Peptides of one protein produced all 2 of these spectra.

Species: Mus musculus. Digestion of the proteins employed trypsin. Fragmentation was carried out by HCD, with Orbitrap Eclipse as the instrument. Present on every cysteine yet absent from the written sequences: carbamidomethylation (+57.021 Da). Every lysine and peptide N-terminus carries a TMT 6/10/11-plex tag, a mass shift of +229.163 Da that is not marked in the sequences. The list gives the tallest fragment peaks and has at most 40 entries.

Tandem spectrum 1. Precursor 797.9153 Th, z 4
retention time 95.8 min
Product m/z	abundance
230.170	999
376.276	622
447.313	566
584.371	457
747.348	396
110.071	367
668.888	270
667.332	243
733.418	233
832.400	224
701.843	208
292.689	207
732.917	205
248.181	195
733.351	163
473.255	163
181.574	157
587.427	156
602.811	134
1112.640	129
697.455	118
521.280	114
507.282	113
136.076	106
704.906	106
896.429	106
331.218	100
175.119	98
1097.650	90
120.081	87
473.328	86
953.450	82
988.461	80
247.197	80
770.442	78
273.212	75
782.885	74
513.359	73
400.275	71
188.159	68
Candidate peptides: {"TPRDENVYECVAQNSVGEITIHAK": "firm, 99%"}
Peak assignments: y1 376.276, y2 447.313, y4 697.455, y8 1097.650, b1 331.218, b3 584.371, b3++ 292.689, b7++ 521.280, b8++ 602.811, b9++ 667.332, b10++ 747.348, b12++ 832.400, b13++ 896.429, b14++ 953.450, b15-NH3++ 988.461, a2 400.275, H immonium 110.071, Y immonium 136.076, whole tag 230.170

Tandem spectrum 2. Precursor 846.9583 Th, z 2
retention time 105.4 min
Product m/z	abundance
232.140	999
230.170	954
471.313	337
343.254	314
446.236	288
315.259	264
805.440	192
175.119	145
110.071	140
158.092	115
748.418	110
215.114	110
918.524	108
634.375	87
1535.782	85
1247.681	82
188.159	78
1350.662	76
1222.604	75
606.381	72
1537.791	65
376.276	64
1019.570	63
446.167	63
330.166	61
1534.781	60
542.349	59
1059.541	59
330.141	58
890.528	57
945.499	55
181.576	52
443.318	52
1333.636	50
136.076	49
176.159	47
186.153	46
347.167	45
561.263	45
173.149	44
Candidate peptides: {"IQYNGLTLDVDGR": "firm, 99%"}
Peak assignments: y1 175.119, y2 232.140, y3 347.167, y4 446.236, y5 561.263, y9 945.499, y10 1059.541, y11 1222.604, y12 1350.662, b1 343.254, b2 471.313, b3 634.375, b4 748.418, b5 805.440, b6 918.524, b7 1019.570, b9 1247.681, y1-NH3 158.092, y2-NH3 215.114, y3-NH3 330.141, y12-NH3 1333.636, a1 315.259, a2 443.318, a3 606.381, a6 890.528, internal TLD 330.166, Y immonium 136.076, whole tag 230.170

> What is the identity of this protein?
Receptor-type tyrosine-protein phosphatase S (Ptprs, B0V2N1).